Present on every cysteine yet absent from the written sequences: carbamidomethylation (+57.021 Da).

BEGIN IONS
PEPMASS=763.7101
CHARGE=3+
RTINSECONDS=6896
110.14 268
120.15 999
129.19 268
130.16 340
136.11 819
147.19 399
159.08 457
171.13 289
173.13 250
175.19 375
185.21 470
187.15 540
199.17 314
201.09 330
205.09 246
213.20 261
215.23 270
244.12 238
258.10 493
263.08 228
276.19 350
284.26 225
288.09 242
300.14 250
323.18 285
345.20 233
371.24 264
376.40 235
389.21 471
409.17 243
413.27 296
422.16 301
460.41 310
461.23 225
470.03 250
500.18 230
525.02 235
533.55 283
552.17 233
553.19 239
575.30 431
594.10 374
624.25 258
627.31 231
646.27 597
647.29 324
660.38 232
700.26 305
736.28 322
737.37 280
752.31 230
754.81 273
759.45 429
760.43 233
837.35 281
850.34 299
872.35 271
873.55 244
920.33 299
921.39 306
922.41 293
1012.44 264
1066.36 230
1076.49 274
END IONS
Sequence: ANHVGDWGTQFGM(ox)LIAWLEK [0.99]
Mods: oxidation on M13
Formula: C105H153N27O29S
Theoretical neutral mass: 2288.1048 Da
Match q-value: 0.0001
Precursor neutral mass: 2288.108 Da
Residues the ladder does not order: A1-H3, G5-D6, W7-G8, T9-Q10, G12-L14
Labelled peaks: Imm-F 120.15, y5 646.27, y3 389.21, Imm-W 159.08, y4 575.30, y6 759.45, y1 147.19, b6 594.10, y2 276.19, y5 isotope 647.29, b9-NH3 921.39, b13-H2O^2 700.26, b4 422.16, b9-H2O 920.33, b3 323.18, b8 837.35, y9 1076.49, Imm-H 110.14, y3-H2O 371.24, y6 isotope 760.43, b10 1066.36, a7 752.31

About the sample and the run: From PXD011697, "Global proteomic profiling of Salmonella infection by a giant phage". The origin of the sample is Salmonella phage SPN3US. Sample details: material: cells; medium: M9CA medium with glucose. Proteins were proteolysed with trypsin. Acquisition was done on Orbitrap Fusion Lumos. Fragment m/z values are accurate only to about 0.5.